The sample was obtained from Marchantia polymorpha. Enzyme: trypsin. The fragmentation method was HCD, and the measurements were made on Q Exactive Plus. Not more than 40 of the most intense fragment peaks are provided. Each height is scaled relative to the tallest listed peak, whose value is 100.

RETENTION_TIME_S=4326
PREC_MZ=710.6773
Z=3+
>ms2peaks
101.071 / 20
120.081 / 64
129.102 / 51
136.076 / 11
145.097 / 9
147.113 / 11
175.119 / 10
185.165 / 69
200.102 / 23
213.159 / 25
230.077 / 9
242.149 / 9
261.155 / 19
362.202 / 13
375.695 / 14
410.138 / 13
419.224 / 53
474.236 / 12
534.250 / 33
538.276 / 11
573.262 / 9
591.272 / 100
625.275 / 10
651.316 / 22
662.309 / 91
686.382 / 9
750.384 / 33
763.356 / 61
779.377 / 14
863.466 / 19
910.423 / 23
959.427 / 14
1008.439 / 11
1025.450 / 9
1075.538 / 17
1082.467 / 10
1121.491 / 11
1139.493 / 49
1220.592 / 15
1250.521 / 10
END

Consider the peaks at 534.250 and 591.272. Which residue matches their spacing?
Peak-to-peak difference 57.022; matches glycine (G), residue mass 57.021.

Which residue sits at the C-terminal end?
K (lysine).

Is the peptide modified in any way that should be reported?
Yes, as follows: oxidation on M6 and deamidation on N16.

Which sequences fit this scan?
VIKDFM[+15.9949]IQGGDFTAGN[+0.9840]GTGGK
How sure: 0.99

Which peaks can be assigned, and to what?
147.113 y1
261.155 y3
362.202 y4
419.224 y5
534.250 y6
591.272 y7
662.309 y8
763.356 y9
910.423 y10
1025.450 y11
1082.467 y12
1139.493 y13
959.427 y19++
213.159 b2
750.384 b6
375.695 b6++
863.466 b7
1220.592 b11
129.102 y1-H2O
573.262 y7-H2O
1121.491 y13-H2O
1250.521 y14-NH3
625.275 y14-H2O++
686.382 b6-CH4SO
185.165 a2
230.077 int. GGD
242.149 int. IQ
410.138 int. DFM[+15.9949]
101.071 Q immonium
120.081 F immonium

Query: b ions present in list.
b2, b6, b7 and b11.

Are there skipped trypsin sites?
The missed-cleavage count is 1, with no cut after K3.

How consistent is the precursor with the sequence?
Compared with the calculated m/z (710.6772), the error amounts to +0.1 ppm.